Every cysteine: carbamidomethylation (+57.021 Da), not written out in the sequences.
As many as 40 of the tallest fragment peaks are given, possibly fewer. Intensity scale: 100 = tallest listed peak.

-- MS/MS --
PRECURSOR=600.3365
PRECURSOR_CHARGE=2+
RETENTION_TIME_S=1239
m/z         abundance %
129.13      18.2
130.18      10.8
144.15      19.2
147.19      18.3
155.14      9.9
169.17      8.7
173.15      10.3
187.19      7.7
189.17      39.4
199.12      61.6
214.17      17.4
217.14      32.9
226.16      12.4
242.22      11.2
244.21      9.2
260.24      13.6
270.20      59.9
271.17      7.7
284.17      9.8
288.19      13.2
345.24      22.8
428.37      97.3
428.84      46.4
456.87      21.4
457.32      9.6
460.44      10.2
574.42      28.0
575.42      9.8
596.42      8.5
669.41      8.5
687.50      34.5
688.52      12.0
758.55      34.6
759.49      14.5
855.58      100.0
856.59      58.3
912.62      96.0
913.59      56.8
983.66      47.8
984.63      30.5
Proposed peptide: DTAGPALNTVIK
Match probability: 99%
Error: +2.2 ppm; Share of listed intensity explained: 84%; Bonds covered: 9 of 11; Protein match: K(+)-insensitive pyrophosphate-energized proton pump (hppA, A9A1E8); Organism: Nitrosopumilus maritimus; Order taken from the database: D1-T2, T9-V10
Assignments: y1-H2O 129.13 | y1 147.19 | a2 189.17 | b2-H2O 199.12 | b2 217.14 | y2-H2O 242.22 | y2 260.24 | b3-H2O 270.20 | b3 288.19 | b4 345.24 | y8(2+) 428.37 | y9(2+) 456.87 | y4 460.44 | y5 574.42 | y5+i 575.42 | y6-H2O 669.41 | y6 687.50 | y6+i 688.52 | y7 758.55 | y7+i 759.49 | y8 855.58 | y8+i 856.59 | y9 912.62 | y9+i 913.59 | y10 983.66 | y10+i 984.63

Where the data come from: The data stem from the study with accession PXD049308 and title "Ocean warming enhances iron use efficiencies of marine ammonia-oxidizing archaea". Biological source: Nitrosopumilus maritimus SCM1. Sample details: strain: SCM1; material: whole cells; medium: trace metal clean medium with 1 mM ammonia. The proteins were cleaved with trypsin. The mass spectrometer was Orbitrap Fusion. Fragment masses are of low resolution, good to about 0.5 m/z.